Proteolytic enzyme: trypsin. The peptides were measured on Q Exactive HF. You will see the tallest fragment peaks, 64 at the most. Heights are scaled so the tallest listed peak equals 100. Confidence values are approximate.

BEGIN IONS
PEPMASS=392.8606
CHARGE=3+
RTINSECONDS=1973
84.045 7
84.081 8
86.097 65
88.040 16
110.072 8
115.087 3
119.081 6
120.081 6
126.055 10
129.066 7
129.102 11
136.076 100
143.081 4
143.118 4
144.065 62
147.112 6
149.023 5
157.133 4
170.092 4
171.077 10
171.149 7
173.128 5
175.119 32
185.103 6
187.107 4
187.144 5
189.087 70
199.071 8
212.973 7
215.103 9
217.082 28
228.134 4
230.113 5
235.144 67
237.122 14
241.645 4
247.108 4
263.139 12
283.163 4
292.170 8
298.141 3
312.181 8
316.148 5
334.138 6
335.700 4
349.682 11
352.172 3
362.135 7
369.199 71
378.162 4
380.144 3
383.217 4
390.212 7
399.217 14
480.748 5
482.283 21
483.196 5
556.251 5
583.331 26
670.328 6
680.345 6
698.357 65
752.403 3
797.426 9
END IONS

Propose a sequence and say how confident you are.
DTYVN[+0.9840]TIGHR
P(correct): 99%

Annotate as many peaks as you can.
175.12 y1, 312.18 y2, 369.20 y3, 185.10 y3^2+, 482.28 y4, 241.65 y4^2+, 583.33 y5, 292.17 y5^2+, 698.36 y6, 349.68 y6^2+, 797.43 y7, 399.22 y7^2+, 480.75 y8^2+, 217.08 b2, 380.14 b3, 352.17 y3-NH3, 283.16 y5-H2O^2+, 680.35 y6-H2O, 390.21 y7-H2O^2+, 199.07 b2-H2O, 362.14 b3-H2O, 88.04 a1, 189.09 a2, 187.11 internal-VN[+0.9840]-CO, 215.10 internal-VN[+0.9840], 235.14 internal-YV-CO, 263.14 internal-YV, 298.14 internal-VN[+0.9840]T-H2O, 316.15 internal-VN[+0.9840]T, 86.10 imm(L/I), 110.07 imm(H), 136.08 imm(Y)

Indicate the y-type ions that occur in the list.
y1, y2, y3, y4, y5, y6, y7 and y8.

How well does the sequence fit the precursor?
Calculation gives m/z 392.8596, hence an error of +2.4 ppm.

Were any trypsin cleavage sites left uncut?
Zero missed sites.